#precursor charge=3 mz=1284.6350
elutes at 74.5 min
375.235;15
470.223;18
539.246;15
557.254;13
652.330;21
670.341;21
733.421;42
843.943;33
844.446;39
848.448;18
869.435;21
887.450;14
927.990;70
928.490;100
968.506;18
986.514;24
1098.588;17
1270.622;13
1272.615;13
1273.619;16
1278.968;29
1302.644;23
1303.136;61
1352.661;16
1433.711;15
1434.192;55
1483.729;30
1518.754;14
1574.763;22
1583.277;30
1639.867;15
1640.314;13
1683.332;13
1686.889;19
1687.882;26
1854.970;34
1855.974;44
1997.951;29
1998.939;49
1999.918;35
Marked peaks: {"928.490": "y_18++ isotope", "927.990": "y_18++", "1303.136": "y_25++ isotope", "1998.939": "b_19 isotope", "1855.974": "y_18 isotope", "733.421": "y_7", "844.446": "y_16++ isotope", "1854.970": "y_18", "843.943": "y_16++", "1997.951": "b_19", "1278.968": "precursor-NH3+++", "1687.882": "y_16 isotope", "986.514": "b_10", "1302.644": "y_25++", "869.435": "b_9-H2O", "670.341": "b_7-H2O", "1686.889": "y_16", "470.223": "b_5-H2O", "848.448": "y_8", "968.506": "b_10-H2O", "1098.588": "y_10", "1433.711": "y_27++", "375.235": "y_3", "1518.754": "y_29++", "887.450": "b_9", "557.254": "b_6-H2O"}
Match: EGSITSIQAVYVPADDLTDPAPATTFAHLDGTTVLSR plus a sodium ion in place of a proton (+21.982 Da), site not determined
Est. probability: 40%
Not ruled out: something else 60%
Measured neutral mass: 3850.883 Da

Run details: The sample analysed here came from Synechocystis sp. PCC 6803 substr. GT-S. The study aims to model the structure of the cyanobacterial phycobilisome core and its coupling to the photosystems. Isolated phycobilisome core preparations were cross-linked with an isotope-coded cross-linker, and the cross-links were identified by mass spectrometry. The cross-link restraints were combined with homology modeling. Proteins were subjected to digestion with trypsin. Spectra from Q Exactive HF.